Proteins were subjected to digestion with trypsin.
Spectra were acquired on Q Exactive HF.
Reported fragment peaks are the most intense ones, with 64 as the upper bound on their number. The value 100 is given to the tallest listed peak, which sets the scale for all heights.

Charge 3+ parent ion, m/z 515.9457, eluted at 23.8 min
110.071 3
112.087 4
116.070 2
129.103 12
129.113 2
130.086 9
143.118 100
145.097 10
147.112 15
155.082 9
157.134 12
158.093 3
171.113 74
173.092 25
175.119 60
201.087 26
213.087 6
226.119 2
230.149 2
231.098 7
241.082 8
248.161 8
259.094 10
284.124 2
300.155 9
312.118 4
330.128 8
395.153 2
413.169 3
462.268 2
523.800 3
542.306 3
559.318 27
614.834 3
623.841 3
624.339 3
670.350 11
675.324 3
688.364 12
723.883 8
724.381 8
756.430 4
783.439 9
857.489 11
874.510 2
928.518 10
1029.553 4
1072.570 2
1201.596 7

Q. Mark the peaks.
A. 175.119 is y1 +R, 874.510 is y7, 523.800 is y9^2 +TA, 559.318 is y10^2 +A, 623.841 is y11^2 +E, 688.364 is y12^2 +E, 723.883 is y13^2 +A, 171.113 is b2 +VA, 300.155 is b3 +E, 158.093 is y1-NH3, 542.306 is y4-NH3, 756.430 is y6-NH3, 857.489 is y7-NH3, 928.518 is y8-NH3, 614.834 is y11-H2O^2, 143.118 is a2, 145.097 is int. AT-CO, 155.082 is int. AT-H2O, 173.092 is int. AT, 201.087 is int. AE, 231.098 is int. EE-CO, 241.082 is int. EE-H2O, 259.094 is int. EE, 312.118 is int. AEE-H2O, 330.128 is int. AEE, 112.087 is imm(R-NH3), 129.113 is imm(R), 624.339 is y11^2 isotope, 724.381 is y13^2 isotope

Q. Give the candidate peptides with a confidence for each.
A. VAEEATATTLRVER
How sure: firm, 99%

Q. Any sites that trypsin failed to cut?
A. Missed cleavages: 1; C-terminal to R11.

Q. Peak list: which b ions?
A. b2 and b3.

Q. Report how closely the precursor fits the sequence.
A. The calculated value is m/z 515.9459, and the resulting error is -0.4 ppm.

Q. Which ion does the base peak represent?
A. The ion a2 gives the peak at m/z 143.118; it corresponds to the first 2 residues (VA), charge 1+, minus CO.